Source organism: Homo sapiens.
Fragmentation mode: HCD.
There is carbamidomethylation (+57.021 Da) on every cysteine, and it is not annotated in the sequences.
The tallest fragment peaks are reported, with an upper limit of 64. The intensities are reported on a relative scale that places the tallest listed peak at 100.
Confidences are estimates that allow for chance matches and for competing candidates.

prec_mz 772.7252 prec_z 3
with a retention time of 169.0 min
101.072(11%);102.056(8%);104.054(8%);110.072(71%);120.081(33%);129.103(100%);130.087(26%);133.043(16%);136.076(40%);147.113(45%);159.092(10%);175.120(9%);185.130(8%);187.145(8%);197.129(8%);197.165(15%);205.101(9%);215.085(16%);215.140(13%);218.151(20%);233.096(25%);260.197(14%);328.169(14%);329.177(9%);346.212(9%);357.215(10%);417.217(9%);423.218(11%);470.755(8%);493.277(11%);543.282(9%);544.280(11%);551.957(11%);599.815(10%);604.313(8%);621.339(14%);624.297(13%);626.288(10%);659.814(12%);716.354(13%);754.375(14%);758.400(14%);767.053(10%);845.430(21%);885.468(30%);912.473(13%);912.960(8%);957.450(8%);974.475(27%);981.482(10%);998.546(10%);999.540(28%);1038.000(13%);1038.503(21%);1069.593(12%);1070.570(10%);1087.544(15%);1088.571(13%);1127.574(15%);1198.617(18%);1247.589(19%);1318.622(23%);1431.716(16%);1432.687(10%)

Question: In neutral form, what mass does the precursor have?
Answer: It comes to 2315.154 Da, via (m/z − 1.00728) × 3.

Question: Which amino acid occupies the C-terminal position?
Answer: K, that is, lysine.

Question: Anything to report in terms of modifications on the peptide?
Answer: Yes. Reportable: deamidation on Q5.

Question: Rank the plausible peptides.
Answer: KIDGQ(+0.98)QTIIACIESHQFQAK
Confidence: 85%
Also possible: KIDGQQ(+0.98)TIIACIESHQFQAK 10%

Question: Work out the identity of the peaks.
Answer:
101.072 → immonium Q
102.056 → immonium E
110.072 → immonium H
120.081 → immonium F
129.103 → y1-18
130.087 → y1-17
133.043 → immonium C(cam)
147.113 → y1
185.130 → internal-IA
187.145 → internal-TI-28
197.129 → internal-TI-18
215.140 → internal-TI
218.151 → y2
329.177 → y3-17
346.212 → y3
357.215 → b3
423.218 → y7^2
493.277 → y4
543.282 → b5
544.280 → y9^2
604.313 → y5-17
621.339 → y5
624.297 → y10^2
659.814 → y11^2
716.354 → y12^2
754.375 → b7-18
758.400 → y6
767.053 → p-17^3
845.430 → y7
885.468 → b8
957.450 → y8-17
974.475 → y8
998.546 → b9
1038.000 → y18^2
1038.503 → y18^2 iso1
1069.593 → b10
1087.544 → y9
1247.589 → y10
1318.622 → y11
1431.716 → y12

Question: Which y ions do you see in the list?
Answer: y1, y2, y3, y4, y5, y6, y7, y8, y9, y10, y11, y12 and y18.

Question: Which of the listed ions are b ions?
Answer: b3, b5, b8, b9 and b10.

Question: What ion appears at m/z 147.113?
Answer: m/z 147.113 is assigned as y1, that is, the last residue (K), charge 1+.